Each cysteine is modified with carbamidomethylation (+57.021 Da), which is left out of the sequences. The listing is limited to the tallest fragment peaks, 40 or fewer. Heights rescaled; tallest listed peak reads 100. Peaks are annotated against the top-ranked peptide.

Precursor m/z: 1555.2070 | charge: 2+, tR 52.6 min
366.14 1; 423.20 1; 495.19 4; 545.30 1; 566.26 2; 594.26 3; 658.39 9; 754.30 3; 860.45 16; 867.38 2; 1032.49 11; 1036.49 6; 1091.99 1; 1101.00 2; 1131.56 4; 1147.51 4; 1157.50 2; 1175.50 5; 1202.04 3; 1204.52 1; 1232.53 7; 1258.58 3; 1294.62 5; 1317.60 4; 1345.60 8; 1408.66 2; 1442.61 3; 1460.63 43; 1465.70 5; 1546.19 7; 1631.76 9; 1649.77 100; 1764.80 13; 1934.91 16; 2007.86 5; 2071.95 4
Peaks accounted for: {"366.14": "b2", "423.20": "internal HGID", "495.19": "b3", "545.30": "y4", "566.26": "a4", "594.26": "b4", "658.39": "y5", "860.45": "y7", "1032.49": "y9", "1036.49": "y19^2+", "1091.99": "y20-18^2+", "1101.00": "y20^2+", "1131.56": "y10", "1147.51": "a9", "1175.50": "b9", "1202.04": "y22^2+", "1204.52": "a10", "1232.53": "b10", "1258.58": "y23^2+", "1294.62": "y11", "1317.60": "a11", "1345.60": "b11", "1408.66": "y12", "1442.61": "b12-18", "1460.63": "b12", "1465.70": "y13", "1546.19": "prec-18^2+", "1631.76": "y15-18", "1649.77": "y15", "1764.80": "y16", "1934.91": "y18", "2071.95": "y19"}
Putative peptide: FW[Dioxidation]EVISDEHGIDPSGNYVGDSDLQLER (confidence 90%)
Modifications: dioxidation on W2
Chemical formula: C135H197N35O50
Matched intensity: 96%
Cleavages seen: 18 of 26
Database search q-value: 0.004
Species: Bos taurus

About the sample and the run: The sample is from Bos taurus. Recorded for this sample: material: purified brain tubulin; treatment: none (purified tubulin). The digesting enzyme was trypsin. Recorded on Q Exactive HF.